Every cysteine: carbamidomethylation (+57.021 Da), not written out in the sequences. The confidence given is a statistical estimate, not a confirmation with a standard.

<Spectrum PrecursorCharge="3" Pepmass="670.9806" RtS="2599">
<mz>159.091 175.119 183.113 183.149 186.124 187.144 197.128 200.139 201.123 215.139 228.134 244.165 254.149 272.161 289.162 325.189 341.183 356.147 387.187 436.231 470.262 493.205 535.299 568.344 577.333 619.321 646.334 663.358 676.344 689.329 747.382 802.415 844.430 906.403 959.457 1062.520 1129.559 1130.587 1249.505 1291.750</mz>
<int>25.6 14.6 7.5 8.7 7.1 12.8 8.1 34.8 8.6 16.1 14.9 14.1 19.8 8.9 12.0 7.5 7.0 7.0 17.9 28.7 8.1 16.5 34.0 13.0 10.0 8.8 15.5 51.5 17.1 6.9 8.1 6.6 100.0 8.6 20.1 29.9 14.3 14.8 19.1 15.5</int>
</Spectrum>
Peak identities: y1 175.12, y3 289.16, b6-H2O++ 387.19, y4 436.23, y5 535.30, y6-NH3 646.33, y6 663.36, y8-NH3 802.42, b7 906.40, b11 1249.51
Proposed peptides:
1. DDQIRYDDGNGVQVFGGR [high, 90%]
Theoretical neutral mass: 2009.9191 Da; Mass error: +0.4 ppm; Explained intensity: 30%; Bond coverage: 7 of 17; Measured neutral mass: 2009.920 Da; Order not shown by the fragments: D1-D7, D8-G11

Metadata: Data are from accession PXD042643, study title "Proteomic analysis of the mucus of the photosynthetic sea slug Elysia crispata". The sample derives from Elysia crispata. Conditions of this sample: material: mucus; time: adult. Digestion: trypsin. Precursors were fragmented using HCD; instrument: Q Exactive.